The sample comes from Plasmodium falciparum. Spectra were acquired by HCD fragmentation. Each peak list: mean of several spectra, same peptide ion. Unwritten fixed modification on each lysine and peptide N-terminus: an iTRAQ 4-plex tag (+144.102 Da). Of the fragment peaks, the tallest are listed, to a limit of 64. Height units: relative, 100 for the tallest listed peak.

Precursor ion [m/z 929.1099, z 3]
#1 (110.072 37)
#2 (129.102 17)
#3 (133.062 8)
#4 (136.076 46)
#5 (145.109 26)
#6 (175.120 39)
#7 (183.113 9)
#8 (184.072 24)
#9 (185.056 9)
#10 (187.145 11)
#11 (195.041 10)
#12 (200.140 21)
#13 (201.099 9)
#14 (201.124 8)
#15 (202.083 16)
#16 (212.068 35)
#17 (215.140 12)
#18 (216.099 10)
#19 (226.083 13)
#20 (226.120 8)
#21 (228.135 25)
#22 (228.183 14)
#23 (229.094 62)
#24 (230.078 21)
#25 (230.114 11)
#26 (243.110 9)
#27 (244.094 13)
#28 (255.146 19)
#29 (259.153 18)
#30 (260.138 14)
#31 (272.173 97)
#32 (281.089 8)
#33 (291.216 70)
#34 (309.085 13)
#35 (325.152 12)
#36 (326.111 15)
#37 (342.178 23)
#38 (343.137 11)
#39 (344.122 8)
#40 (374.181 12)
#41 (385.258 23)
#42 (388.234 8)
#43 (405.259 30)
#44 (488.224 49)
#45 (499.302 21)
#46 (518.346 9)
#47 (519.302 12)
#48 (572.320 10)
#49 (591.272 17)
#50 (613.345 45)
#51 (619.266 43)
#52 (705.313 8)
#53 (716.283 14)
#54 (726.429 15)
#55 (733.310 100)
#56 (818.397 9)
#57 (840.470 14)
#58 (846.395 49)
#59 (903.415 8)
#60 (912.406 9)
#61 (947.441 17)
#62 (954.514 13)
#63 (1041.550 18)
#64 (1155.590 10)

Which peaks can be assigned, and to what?
- 175.12: y1 +R
- 272.17: y2 +P
- 385.26: y3 +L
- 499.30: y4 +N
- 613.35: y5 +N
- 726.43: y6 +I
- 840.47: y7 +N
- 954.51: y8 +N
- 1041.55: y9 +S
- 1155.59: y10 +N
- 260.14: b1 +D
- 374.18: b2 +N
- 488.22: b3 +N
- 619.27: b4 +M
- 733.31: b5 +N
- 846.40: b6 +I
- 947.44: b7 +T
- 255.15: y2-NH3
- 716.28: b5-NH3
- 591.27: a4
- 705.31: a5
- 818.40: a6
- 184.07: int(NS-H2O)
- 187.15: int(IT-CO)
- 200.14: int(NI-CO)
- 201.10: int(NN-CO)
- 202.08: int(NS)
- 215.14: int(IT)
- 228.14: int(NI)
- 229.09: int(NN)
- 342.18: int(INN)
- 343.14: int(NNN)
- 145.11: cleaved tag

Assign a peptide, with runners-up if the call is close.
DNNMNITINNNNNNSNNINNLPR
P(correct): 99%

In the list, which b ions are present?
b1, b2, b3, b4, b5, b6 and b7.

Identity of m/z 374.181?
The peak at m/z 374.181 is the ion b2, which here means the first 2 residues (DN), charge 1+.

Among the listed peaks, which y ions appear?
y1, y2, y3, y4, y5, y6, y7, y8, y9 and y10.